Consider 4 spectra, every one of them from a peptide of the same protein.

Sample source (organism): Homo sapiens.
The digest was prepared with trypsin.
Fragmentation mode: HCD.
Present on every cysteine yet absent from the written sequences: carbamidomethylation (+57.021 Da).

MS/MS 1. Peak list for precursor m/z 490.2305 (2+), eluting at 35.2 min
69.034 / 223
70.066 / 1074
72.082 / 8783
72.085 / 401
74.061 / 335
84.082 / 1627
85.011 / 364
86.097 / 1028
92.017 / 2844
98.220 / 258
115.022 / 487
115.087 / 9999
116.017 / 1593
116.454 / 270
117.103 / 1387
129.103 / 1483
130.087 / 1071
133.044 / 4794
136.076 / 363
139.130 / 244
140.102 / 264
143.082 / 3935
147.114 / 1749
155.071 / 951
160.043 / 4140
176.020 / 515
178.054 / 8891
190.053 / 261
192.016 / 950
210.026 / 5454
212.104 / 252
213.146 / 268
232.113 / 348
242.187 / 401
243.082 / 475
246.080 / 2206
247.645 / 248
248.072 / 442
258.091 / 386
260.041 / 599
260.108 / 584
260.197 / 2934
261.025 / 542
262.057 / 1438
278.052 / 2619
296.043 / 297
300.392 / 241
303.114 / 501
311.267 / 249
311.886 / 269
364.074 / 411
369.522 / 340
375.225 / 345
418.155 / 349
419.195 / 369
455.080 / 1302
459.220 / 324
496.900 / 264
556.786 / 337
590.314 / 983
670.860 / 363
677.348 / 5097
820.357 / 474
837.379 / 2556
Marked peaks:
| m/z | ion |
|---|---|
| 147.114 | y1 +K |
| 260.197 | y2 +L |
| 375.225 | y3 +D |
| 590.314 | y5 +TN |
| 677.348 | y6 +S |
| 837.379 | y7 +C |
| 419.195 | y7++ |
| 143.082 | b1 +(carb)-V |
| 303.114 | b2 +C |
| 129.103 | y1-H2O |
| 130.087 | y1-NH3 |
| 242.187 | y2-H2O |
| 820.357 | y7-NH3 |
| 115.087 | a1 |
| 248.072 | CS internal |
| 418.155 | STND internal |
| 72.082 | imm. V |
| 74.061 | imm. T |
| 84.082 | imm. K-NH3 |
| 86.097 | imm. L/I |
| 133.044 | imm. C(cam) |
Potential peptides:
#1 (carb)-VCSTNDLK - very high

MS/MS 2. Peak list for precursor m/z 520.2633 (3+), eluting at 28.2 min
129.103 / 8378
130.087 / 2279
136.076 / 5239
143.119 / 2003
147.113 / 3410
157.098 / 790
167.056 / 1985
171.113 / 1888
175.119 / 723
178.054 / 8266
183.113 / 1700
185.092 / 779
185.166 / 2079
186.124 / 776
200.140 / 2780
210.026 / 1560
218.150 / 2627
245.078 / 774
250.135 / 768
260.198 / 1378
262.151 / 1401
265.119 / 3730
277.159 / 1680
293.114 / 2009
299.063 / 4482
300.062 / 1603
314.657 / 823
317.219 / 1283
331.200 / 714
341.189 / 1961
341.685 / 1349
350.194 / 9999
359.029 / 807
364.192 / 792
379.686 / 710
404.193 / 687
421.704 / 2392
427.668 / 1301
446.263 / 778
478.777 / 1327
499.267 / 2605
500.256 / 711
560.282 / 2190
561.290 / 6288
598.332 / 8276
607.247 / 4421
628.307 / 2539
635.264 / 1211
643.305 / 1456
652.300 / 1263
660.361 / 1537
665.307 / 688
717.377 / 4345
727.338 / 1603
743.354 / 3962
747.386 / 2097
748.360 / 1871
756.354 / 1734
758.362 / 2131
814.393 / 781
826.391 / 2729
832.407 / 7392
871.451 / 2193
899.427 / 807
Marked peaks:
| m/z | ion |
|---|---|
| 147.113 | y1 +K |
| 218.150 | y2 +A |
| 317.219 | y3 +V |
| 446.263 | y4 +E |
| 561.290 | y5 +D |
| 660.361 | y6 +V |
| 717.377 | y7 +G |
| 832.407 | y8 +D |
| 499.267 | b4 |
| 250.135 | b4++ |
| 628.307 | b5 +E |
| 314.657 | b5++ |
| 364.192 | b6++ +V |
| 421.704 | b7++ +D |
| 899.427 | b8 +G |
| 129.103 | y1-H2O |
| 130.087 | y1-NH3 |
| 200.140 | y2-H2O |
| 814.393 | y8-H2O |
Potential peptides:
#1 (ac)-RKGDEVDGVDEVAK - very high

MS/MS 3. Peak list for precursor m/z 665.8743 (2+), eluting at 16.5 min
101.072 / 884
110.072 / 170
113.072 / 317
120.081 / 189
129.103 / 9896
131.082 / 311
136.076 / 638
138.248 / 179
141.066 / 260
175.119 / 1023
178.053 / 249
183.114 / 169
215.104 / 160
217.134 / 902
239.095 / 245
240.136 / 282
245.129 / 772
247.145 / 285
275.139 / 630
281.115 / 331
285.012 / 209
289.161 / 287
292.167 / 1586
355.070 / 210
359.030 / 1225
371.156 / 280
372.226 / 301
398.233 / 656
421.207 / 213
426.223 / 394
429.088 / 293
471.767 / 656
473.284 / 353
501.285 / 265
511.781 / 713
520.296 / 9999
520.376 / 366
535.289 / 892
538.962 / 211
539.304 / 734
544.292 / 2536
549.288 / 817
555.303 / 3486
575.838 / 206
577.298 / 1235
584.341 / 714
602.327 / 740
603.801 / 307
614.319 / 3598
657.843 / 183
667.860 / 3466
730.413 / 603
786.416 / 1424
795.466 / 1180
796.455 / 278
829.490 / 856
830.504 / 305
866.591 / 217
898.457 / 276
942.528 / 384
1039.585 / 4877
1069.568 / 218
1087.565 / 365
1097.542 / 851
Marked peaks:
| m/z | ion |
|---|---|
| 175.119 | y1 +R |
| 289.161 | y2 +N |
| 426.223 | y3 +H |
| 539.304 | y4 +L |
| 795.466 | y6 +KQ |
| 398.233 | y6++ |
| 942.528 | y7 +F |
| 471.767 | y7++ |
| 1039.585 | y8 +P |
| 520.296 | y8++ |
| 584.341 | y9++ +K |
| 292.167 | b2 +YK |
| 511.781 | y8-NH3++ |
| 575.838 | y9-NH3++ |
| 275.139 | b2-NH3 |
| 501.285 | PFKQ internal |
| 101.072 | imm. Q |
| 110.072 | imm. H |
| 120.081 | imm. F |
| 136.076 | imm. Y |
Potential peptides:
#1 YKPFKQLHNR - very high

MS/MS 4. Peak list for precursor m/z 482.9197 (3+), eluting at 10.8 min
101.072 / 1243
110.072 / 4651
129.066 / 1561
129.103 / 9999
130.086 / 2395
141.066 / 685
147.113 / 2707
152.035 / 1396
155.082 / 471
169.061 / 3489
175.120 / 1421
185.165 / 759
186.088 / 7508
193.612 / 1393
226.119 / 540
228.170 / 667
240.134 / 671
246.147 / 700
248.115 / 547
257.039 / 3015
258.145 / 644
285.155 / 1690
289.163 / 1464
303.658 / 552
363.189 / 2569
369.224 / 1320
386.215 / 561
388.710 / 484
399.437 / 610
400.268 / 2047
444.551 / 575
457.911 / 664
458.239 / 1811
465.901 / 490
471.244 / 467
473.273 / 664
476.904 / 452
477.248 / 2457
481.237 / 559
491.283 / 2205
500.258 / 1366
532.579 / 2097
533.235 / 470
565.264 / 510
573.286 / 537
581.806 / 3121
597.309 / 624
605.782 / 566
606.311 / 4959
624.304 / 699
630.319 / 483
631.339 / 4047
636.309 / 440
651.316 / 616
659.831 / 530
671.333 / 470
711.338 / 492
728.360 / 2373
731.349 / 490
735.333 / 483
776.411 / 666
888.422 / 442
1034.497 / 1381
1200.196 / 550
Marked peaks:
| m/z | ion |
|---|---|
| 147.113 | y1 +K |
| 363.189 | y3 +SE |
| 491.283 | y4 +K |
| 246.147 | y4++ |
| 606.311 | y5 +N(deam) |
| 303.658 | y5++ |
| 776.411 | y7 +GI |
| 388.710 | y7++ |
| 1034.497 | y9 +EE |
| 581.806 | y10++ +K |
| 631.339 | y11++ +V |
| 186.088 | b2 +GQ |
| 285.155 | b3 +V |
| 671.333 | b6 +KEE |
| 728.360 | b7 +G |
| 129.103 | y1-H2O |
| 130.086 | y1-NH3 |
| 258.145 | y2-H2O |
| 473.273 | y4-H2O |
| 888.422 | y8-NH3 |
| 573.286 | y10-NH3++ |
| 169.061 | b2-NH3 |
| 711.338 | b7-NH3 |
| 477.248 | parent-NH3+++ |
| 228.170 | VK internal |
| 101.072 | imm. Q |
Potential peptides:
#1 GQVKEEGIN(deam)KSEK - very high

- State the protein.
  Poly [ADP-ribose] polymerase 1 (PARP1, P09874).

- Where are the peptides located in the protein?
  RKGDEVDGVDEVAK (208-221), VCSTNDLK (255-262), GQVKEEGINKSEK (509-521), YKPFKQLHNR (848-857).

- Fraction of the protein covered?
  4% of the sequence (45 out of 1014 residues).